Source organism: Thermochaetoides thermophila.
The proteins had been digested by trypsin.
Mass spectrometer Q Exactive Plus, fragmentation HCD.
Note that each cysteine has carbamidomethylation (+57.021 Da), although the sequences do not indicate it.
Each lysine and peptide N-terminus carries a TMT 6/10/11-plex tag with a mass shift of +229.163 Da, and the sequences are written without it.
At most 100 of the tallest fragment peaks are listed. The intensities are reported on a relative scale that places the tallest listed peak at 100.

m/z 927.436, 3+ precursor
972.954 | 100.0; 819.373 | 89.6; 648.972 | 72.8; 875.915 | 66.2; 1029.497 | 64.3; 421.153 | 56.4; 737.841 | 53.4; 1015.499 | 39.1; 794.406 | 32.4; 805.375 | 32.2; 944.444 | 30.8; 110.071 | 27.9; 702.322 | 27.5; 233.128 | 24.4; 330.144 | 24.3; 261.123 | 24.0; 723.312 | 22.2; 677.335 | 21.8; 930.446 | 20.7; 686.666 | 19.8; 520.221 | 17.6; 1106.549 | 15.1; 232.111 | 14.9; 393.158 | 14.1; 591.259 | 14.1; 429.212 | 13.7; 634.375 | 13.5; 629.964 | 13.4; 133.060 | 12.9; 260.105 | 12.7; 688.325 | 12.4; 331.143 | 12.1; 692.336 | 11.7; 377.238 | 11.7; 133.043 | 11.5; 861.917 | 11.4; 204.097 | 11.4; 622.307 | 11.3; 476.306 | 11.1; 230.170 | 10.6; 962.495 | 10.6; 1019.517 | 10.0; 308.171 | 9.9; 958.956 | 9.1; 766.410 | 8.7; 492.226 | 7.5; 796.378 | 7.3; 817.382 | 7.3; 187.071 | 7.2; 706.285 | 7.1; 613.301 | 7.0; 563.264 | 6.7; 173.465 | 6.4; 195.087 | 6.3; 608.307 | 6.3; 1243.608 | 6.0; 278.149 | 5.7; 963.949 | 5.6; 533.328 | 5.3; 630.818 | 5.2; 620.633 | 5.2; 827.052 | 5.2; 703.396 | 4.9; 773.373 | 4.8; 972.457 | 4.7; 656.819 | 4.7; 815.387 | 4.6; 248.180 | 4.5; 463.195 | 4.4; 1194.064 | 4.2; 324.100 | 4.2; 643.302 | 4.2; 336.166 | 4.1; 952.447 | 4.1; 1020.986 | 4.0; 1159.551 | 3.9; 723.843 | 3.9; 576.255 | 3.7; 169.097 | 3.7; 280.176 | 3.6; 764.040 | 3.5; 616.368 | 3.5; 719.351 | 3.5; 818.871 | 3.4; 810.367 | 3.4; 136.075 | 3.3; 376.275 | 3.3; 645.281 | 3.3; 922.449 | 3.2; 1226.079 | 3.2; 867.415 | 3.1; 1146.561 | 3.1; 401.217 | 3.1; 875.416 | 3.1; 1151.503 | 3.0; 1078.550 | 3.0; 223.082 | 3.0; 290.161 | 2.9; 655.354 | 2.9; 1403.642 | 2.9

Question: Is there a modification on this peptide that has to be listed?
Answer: Nope.

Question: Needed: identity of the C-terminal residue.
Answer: It is asparagine (N).

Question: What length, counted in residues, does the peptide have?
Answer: Length: 23 residues.

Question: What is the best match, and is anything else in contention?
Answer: FVGTCPAGSHCAYLHGIPYCVAN
P(correct): 0.99
Competing matches: none in contention

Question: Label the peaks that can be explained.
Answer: 133.060 is y_1 +N, 204.097 is y_2 +A, 463.195 is y_4 +CV, 723.312 is y_6 +PY, 377.238 is b_1 +F, 476.306 is b_2 +V, 533.328 is b_3 +G, 634.375 is b_4 +T, 794.406 is b_5 +C, 962.495 is b_7 +PA, 1019.517 is b_8 +G, 1106.549 is b_9 +S, 1243.608 is b_10 +H, 622.307 is b_10++, 1403.642 is b_11 +C, 702.322 is b_11++, 737.841 is b_12++ +A, 819.373 is b_13++ +Y, 875.915 is b_14++ +L, 944.444 is b_15++ +H, 972.954 is b_16++ +G, 1029.497 is b_17++ +I, 1159.551 is b_19++ +PY, 187.071 is y_2-NH3, 706.285 is y_6-NH3, 616.368 is b_4-H2O, 613.301 is b_10-H2O++, 810.367 is b_13-H2O++, 963.949 is b_16-H2O++, 766.410 is a_5, 1078.550 is a_9, 169.097 is int PA, 195.087 is int HG, 232.111 is int CV-CO, 233.128 is int PY-CO, 260.105 is int CV, 261.123 is int PY, 308.171 is int LHG, 324.100 is int YC, 331.143 is int CVA, 421.153 is int PYC, 520.221 is int PYCV, 591.259 is int PYCVA, 110.071 is imm. H, 133.043 is imm. C(cam), 136.075 is imm. Y, 230.170 is cleaved tag